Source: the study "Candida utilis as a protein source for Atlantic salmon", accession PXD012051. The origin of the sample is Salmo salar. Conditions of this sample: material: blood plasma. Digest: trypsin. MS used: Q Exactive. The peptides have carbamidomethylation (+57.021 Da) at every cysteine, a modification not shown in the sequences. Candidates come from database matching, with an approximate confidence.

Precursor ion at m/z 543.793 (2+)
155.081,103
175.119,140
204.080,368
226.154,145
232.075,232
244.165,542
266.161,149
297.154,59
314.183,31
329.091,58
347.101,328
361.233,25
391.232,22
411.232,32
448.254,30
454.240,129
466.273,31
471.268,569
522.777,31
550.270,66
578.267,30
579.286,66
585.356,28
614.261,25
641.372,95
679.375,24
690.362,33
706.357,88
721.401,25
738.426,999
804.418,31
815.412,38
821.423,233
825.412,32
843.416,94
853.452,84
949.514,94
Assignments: y2-H2O at 226.154, y2 at 244.165, b2 at 266.161, b3-H2O at 361.233, y3 at 391.232, y4 at 448.254, y7 at 821.423, b7-H2O at 825.412, b7 at 843.416, y8 at 949.514
Top candidate: HKLEMGFPK - confident
Elemental formula: C50H79N13O12S
Monoisotopic mass: 1085.5692 Da
Backbone bonds with an ion: 5 of 8
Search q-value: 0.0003
From protein: Hemopexin (hpxa, A0A1S3PQV6)
Protein positions: 135-143
Taxon: Salmo salar
Precursor neutral mass: 1085.571 Da
Probably co-isolated: CADPGIPAGAR, 2+, precursor 542.76. Ions: y1 at 175.119, b2 at 232.075, b3 at 347.101, y5 at 471.268, b6 at 614.261, y7 at 641.372, y8 at 738.426, y9 at 853.452